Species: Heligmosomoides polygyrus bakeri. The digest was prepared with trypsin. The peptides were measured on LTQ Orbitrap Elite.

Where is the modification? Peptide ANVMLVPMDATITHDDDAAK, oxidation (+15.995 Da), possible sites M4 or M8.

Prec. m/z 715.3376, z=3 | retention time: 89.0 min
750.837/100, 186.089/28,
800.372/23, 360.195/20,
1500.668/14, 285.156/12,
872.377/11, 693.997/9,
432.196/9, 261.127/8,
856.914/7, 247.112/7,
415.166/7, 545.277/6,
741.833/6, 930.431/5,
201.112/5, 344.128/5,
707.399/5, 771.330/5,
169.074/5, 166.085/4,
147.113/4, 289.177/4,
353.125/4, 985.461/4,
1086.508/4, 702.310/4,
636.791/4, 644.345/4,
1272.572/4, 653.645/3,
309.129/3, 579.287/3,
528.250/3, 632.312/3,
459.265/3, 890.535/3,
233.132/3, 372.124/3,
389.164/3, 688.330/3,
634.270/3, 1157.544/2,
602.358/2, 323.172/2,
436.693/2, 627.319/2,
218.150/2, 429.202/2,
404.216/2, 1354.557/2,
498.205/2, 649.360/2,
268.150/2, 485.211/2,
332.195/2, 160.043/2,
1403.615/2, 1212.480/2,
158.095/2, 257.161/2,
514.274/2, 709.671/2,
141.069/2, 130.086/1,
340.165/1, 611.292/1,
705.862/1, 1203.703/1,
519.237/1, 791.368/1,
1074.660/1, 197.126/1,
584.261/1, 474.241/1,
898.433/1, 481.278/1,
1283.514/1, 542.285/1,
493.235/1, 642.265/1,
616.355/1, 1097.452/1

The modification is placed on M4, which gives ANVM(ox)LVPMDATITHDDDAAK. Judged by y_14^2+ at 750.837, y_15^2+ at 800.372 and y_14 at 1500.668, the fit is to M4 and not to M8.

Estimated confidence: firm
What each peak is: 750.837 = y_14^2+ | 186.089 = b_2 | 800.372 = y_15^2+ | 360.195 = internal VM(ox)L | 1500.668 = y_14 | 285.156 = b_3 | 872.377 = y_8 | 432.196 = b_4 | 261.127 = internal M(ox)L | 856.914 = y_16^2+ | 247.112 = internal VM(ox) | 415.166 = b_4-NH3 | 545.277 = b_5 | 741.833 = y_14-H2O^2+ | 930.431 = y_17^2+ | 344.128 = internal PMD | 771.330 = y_7 | 147.113 = y_1 | 985.461 = y_9 | 1086.508 = y_10 | 702.310 = y_13^2+ | 636.791 = y_12^2+ | 644.345 = b_6 | 1272.572 = y_12 | 653.645 = y_18^3+ | 309.129 = y_6-NH3^2+ | 528.250 = b_5-NH3 | 459.265 = internal VM(ox)LV | 233.132 = internal M(ox)L-CO | 634.270 = y_6 | 1157.544 = y_11 | 436.693 = y_8^2+ | 627.319 = b_6-NH3 | 218.150 = y_2 | 404.216 = y_4 | 1403.615 = y_13 | 158.095 = a_2 | 257.161 = a_3 | 709.671 = parent-NH3^3+ | 130.086 = y_1-NH3 | 519.237 = y_5 | 791.368 = y_15-H2O^2+ | 474.241 = internal NVM(ox)L | 898.433 = y_17-CH4SO^2+ | 481.278 = b_5-CH4SO | 493.235 = y_9^2+ | 616.355 = a_6